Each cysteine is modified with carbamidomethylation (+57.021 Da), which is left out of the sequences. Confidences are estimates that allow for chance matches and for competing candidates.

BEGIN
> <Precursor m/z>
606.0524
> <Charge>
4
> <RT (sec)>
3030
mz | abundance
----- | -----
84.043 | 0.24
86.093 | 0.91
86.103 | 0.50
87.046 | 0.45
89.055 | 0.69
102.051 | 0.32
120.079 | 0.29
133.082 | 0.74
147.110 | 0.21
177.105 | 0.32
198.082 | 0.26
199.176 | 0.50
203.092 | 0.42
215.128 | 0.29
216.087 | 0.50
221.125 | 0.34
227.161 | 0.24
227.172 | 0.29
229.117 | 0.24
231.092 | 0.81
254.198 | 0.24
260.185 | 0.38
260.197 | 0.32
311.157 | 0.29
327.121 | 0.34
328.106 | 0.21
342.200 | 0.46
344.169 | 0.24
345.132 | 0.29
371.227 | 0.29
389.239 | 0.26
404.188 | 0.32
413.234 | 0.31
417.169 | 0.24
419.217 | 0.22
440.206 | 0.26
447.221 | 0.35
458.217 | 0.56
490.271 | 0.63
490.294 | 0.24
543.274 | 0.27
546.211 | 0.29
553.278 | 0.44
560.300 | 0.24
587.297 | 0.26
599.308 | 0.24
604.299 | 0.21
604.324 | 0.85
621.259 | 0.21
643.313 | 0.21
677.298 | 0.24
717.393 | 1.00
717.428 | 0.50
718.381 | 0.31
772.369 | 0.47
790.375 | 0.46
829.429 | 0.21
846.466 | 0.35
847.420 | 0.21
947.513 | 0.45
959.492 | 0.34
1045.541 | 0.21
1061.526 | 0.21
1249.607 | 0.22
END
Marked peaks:
147.110,y1
260.197,y2
389.239,y3
490.294,y4
604.324,y5
717.428,y6
846.466,y7
947.513,y8
227.172,b2
342.200,b3
413.234,b4
560.300,b5
371.227,y3-H2O
587.297,y5-NH3
829.429,y7-NH3
447.221,int LDAF
84.043,immonium E-H2O
120.079,immonium F
Likeliest peptide: ILDAFTELNTELNTELNTELK
Confidence: high
Theoretical neutral mass: 2420.2323 Da; Cleavages seen: 12 of 20; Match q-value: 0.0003; Observed mass: 2420.180 Da; Order not shown by the fragments: T6-N13

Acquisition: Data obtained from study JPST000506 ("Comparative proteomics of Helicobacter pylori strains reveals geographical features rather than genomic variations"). Conditions of this sample: organism: Helicobacter pylori. For digestion, trypsin was used.